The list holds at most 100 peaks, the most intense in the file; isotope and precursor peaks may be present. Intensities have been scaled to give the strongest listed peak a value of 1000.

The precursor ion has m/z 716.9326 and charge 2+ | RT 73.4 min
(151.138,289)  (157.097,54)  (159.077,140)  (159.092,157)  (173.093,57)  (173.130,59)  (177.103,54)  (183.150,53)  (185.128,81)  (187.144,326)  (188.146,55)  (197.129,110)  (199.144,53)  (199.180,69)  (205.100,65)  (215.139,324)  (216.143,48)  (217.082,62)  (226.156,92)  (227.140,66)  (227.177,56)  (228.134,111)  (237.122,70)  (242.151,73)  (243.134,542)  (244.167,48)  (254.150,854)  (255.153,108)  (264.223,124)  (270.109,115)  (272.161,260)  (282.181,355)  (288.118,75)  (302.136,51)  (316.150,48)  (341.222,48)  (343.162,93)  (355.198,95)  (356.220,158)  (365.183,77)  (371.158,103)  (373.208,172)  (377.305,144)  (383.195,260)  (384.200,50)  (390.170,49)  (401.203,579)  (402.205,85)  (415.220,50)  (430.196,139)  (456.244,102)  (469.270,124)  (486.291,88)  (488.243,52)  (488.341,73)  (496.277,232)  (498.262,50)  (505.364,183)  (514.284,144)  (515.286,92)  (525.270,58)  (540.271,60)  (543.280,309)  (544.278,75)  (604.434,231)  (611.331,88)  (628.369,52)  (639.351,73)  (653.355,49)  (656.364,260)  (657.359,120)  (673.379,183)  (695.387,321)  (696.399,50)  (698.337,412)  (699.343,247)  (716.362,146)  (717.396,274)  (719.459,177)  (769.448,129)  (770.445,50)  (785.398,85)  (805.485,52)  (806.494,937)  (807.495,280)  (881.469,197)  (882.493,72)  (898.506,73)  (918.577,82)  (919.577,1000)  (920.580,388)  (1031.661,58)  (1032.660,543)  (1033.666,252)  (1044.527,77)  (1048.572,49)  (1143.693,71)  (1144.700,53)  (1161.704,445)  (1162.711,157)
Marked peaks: 151.138 (y1), 264.223 (y2), 377.305 (y3), 505.364 (y4), 604.434 (y5), 719.459 (y6), 806.494 (y7), 919.577 (y8), 1032.660 (y9), 1161.704 (y10), 159.077 (b2), 272.161 (b3), 401.203 (b4), 514.284 (b5), 488.341 (y4-17), 1143.693 (y10-18), 254.150 (b3-18), 383.195 (b4-18), 496.277 (b5-18), 696.399 (b7-18), 244.167 (a3), 373.208 (a4), 486.291 (a5), 187.144 (internal TI-28), 197.129 (internal TI-18), 199.180 (internal IL-28), 215.139 (internal TI), 227.177 (internal IL), 228.134 (internal VQ), 242.151 (internal QL), 243.134 (internal IE), 302.136 (internal SDV), 316.150 (internal LSD), 343.162 (internal DVQ), 356.220 (internal IEI), 415.220 (internal LSDV), 430.196 (internal SDVQ), 456.244 (internal DVQL), 188.146 (internal TI-28 isotope), 216.143 (internal TI isotope), 255.153 (b3-18 isotope), 384.200 (b4-18 isotope), 402.205 (b4 isotope), 515.286 (b5 isotope), 807.495 (y7 isotope), 920.580 (y8 isotope), 1033.666 (y9 isotope), 1144.700 (y10-18 isotope), 1162.711 (y10 isotope)
Best match: GTIEILSDVQLIK[+4.0251]
How sure: 0.99
PTMs: a SILAC label on K13
Formula: C64H109[2H]4N15O21
Precursor mass error: +1.4 ppm
Share of listed intensity explained: 66%
Backbone bonds with an ion: 11 of 12
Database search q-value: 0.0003
Measured neutral mass: 1431.851 Da

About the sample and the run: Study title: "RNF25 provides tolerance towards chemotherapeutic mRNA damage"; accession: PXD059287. The material is from Homo sapiens. Conditions of this sample: strain: HAP1; material: cells; dose: 5 µM; time: 4 hours; extract: diGly (ubiquitin remnant) peptide enrichment. Proteins were digested with trypsin. MS2 spectra: HCD, acquired on Q Exactive Plus.